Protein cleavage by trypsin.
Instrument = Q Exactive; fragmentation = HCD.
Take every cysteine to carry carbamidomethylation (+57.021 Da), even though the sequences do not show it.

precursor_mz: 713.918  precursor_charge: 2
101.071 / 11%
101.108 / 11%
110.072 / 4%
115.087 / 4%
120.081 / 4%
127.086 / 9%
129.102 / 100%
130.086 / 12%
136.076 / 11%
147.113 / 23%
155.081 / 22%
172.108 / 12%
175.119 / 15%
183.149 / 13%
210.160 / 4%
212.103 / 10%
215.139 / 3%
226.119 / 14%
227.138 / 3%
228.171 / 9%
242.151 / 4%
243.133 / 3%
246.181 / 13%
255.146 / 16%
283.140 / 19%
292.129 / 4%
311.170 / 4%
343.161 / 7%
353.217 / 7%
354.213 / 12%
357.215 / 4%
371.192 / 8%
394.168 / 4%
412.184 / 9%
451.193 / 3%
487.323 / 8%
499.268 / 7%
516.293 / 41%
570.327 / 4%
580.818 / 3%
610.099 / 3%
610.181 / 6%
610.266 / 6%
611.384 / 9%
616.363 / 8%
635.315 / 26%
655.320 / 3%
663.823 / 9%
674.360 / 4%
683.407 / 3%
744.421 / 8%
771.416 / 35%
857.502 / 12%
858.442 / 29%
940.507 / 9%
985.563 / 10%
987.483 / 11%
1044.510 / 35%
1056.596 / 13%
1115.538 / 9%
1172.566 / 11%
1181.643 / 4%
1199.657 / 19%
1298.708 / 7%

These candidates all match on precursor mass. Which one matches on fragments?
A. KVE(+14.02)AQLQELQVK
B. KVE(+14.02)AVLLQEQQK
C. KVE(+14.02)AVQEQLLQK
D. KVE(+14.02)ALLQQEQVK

Result: A, KVE(+14.02)AQLQELQVK. Ion matches (b and y): 15 for A, 6 for B, 6 for C and 8 for D.

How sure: highly likely, 90%
Fragment matches: 147.113 y1 | 246.181 y2 | 487.323 y4 | 616.363 y5 | 744.421 y6 | 857.502 y7 | 985.563 y8 | 1056.596 y9 | 1199.657 y10 | 1298.708 y11 | 228.171 b2 | 570.327 b5 | 683.407 b6 | 940.507 b8 | 1181.643 b10 | 129.102 y1-H2O | 130.086 y1-NH3 | 357.215 y3-NH3 | 210.160 b2-H2O | 353.217 b3-H2O | 101.108 a1 | 343.161 internal E(+14.02)AQ | 371.192 internal LQE | 101.071 immonium Q